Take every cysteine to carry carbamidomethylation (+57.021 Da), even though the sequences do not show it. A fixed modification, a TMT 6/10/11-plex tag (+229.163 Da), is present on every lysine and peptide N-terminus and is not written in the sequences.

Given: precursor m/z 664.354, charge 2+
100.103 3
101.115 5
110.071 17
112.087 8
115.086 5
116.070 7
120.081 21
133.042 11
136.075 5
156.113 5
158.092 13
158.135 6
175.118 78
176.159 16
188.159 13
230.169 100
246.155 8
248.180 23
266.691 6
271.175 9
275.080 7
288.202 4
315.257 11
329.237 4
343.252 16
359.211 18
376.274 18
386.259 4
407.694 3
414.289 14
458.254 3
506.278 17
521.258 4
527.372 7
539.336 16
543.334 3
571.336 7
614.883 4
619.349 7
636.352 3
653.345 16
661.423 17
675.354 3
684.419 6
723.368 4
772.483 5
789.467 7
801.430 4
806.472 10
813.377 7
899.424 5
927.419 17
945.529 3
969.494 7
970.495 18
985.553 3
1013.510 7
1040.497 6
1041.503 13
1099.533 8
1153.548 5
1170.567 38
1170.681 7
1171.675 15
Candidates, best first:
1) EFFCNLLR (confidence 99%)
Calculated mass: 1326.6957 Da
Matched intensity: 44%
Bonds covered: 7 of 7
Protein's organism: Nematostella vectensis
Peak assignments: 112.087: immonium R-NH3, 120.081: immonium F, 133.042: immonium C(cam), 158.092: y1-NH3, 175.118: y1, 230.169: whole tag, 271.175: y2-NH3, 288.202: y2, 359.211: b1, 506.278: b2, 653.345: b3, 675.354: y5, 813.377: b4, 899.424: a5, 927.419: b5, 969.494: y7, 1040.497: b6

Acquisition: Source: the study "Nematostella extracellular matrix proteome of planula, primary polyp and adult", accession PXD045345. In terms of species, the sample is from Nematostella vectensis. Sample conditions: material: decellularized mesoglea (extracellular matrix). Proteins were cut into peptides with trypsin. The peptides were measured on Q Exactive.